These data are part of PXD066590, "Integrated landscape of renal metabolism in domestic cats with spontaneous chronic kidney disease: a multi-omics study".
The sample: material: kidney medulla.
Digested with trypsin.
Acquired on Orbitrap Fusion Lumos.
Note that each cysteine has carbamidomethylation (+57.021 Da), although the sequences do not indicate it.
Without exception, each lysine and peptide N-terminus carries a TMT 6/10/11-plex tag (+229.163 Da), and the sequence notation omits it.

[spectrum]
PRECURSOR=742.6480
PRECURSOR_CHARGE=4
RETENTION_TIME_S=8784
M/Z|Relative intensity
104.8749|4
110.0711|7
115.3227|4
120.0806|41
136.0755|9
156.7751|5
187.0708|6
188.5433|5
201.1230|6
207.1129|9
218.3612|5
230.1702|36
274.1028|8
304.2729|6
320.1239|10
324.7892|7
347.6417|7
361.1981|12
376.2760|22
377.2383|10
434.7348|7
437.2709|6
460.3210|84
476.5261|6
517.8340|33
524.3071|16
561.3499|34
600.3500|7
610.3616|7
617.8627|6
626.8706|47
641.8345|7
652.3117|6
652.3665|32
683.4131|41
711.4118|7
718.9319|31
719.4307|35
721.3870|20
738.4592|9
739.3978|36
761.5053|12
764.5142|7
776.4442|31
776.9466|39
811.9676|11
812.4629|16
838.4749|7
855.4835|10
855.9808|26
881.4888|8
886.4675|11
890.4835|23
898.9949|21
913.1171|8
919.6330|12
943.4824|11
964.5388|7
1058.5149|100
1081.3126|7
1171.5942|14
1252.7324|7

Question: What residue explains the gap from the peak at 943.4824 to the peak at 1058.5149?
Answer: The two peaks differ by 115.0325; this matches aspartate (D), residue mass 115.0269.

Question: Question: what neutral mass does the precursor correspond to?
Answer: 2966.563 Da. Working: subtract the proton mass 1.00728 from the m/z, then multiply by 4.

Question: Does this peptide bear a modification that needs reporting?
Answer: Yes - deamidation on N17.

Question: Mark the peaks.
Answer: y1+ (376.28); y4+ (919.63); y4++ (460.32); y5++ (517.83); y6++ (561.35); y7+ (1252.73); y7++ (626.87); y8++ (683.41); y9++ (718.93); y10++ (776.44); y11++ (811.97); y12++ (855.48); y13++ (898.99); b1+ (377.24); b2+ (524.31); b3+ (652.37); b4+ (739.40); b5+ (886.47); b6+ (943.48); b7+ (1058.51); b8+ (1171.59); y7-H2O++ (617.86); y13-NH3++ (890.48); b4-H2O+ (721.39); int(AD) (187.07); int(LS) (201.12); int(SAD) (274.10); int(FGD) (320.12); F immonium (120.08); intact tag (230.17); y9++ isotope (719.43); y10++ isotope (776.95); y11++ isotope (812.46)

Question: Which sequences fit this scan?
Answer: FFQSFGDLSSADAIMSN(deam)SKVK, 99%

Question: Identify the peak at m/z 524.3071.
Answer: It is b2+ at m/z 524.3071: the first 2 residues (FF), charge 1+.

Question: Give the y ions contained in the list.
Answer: y1, y4, y5, y6, y7, y8, y9, y10, y11, y12 and y13.